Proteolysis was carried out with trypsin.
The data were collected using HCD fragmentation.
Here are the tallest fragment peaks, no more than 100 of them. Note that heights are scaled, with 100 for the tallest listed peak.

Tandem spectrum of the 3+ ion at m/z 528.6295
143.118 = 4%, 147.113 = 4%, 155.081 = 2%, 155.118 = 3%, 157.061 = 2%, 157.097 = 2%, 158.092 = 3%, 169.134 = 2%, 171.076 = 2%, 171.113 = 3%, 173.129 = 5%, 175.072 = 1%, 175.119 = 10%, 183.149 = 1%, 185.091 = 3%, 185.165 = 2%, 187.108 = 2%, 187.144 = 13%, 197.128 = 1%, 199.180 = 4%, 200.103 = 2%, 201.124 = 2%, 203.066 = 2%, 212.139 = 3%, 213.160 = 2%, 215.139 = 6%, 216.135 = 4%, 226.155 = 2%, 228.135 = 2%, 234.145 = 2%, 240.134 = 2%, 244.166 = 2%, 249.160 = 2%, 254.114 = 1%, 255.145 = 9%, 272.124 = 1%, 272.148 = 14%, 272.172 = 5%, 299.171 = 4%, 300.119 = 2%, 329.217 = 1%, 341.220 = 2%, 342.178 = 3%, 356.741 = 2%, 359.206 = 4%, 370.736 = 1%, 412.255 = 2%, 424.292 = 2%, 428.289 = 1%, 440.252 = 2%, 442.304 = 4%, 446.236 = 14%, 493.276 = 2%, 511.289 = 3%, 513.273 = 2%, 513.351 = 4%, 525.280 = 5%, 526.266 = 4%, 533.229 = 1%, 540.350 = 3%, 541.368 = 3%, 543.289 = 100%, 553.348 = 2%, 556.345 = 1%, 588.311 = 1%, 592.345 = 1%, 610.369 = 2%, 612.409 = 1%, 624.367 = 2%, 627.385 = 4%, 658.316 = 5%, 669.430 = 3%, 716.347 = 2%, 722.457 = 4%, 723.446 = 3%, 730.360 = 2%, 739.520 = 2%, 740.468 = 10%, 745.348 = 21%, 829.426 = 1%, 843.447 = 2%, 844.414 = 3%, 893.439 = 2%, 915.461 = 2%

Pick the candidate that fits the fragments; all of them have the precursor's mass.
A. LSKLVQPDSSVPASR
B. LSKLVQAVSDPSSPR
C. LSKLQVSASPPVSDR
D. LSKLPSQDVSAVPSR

Final answer: B, LSKLVQAVSDPSSPR. Ion matches (b and y): 7 for A, 17 for B, 6 for C and 5 for D.

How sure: 99%
Ions assigned: 175.12 is y_1; 272.17 is y_2; 359.21 is y_3; 446.24 is y_4; 543.29 is y_5; 272.15 is y_5(2+); 658.32 is y_6; 745.35 is y_7; 844.41 is y_8; 915.46 is y_9; 201.12 is b_2; 329.22 is b_3; 442.30 is b_4; 541.37 is b_5; 669.43 is b_6; 740.47 is b_7; 370.74 is b_7(2+); 158.09 is y_1-NH3; 255.15 is y_2-NH3; 342.18 is y_3-NH3; 525.28 is y_5-H2O; 526.27 is y_5-NH3; 424.29 is b_4-H2O; 722.46 is b_7-H2O; 723.45 is b_7-NH3; 173.13 is a_2; 143.12 is internal AV-CO; 157.06 is internal SS-H2O; 157.10 is internal PS-CO; 171.11 is internal AV; 175.07 is internal SS; 185.09 is internal PS; 185.17 is internal LV-CO; 187.11 is internal VS; 200.10 is internal QA; 203.07 is internal SD; 213.16 is internal LV; 216.14 is internal SK; 228.14 is internal VQ; 254.11 is internal PSS-H2O; 272.12 is internal PSS; 299.17 is internal VQA; 300.12 is internal SDP; 341.22 is internal LVQ; 412.26 is internal LVQA; 428.29 is internal SKLV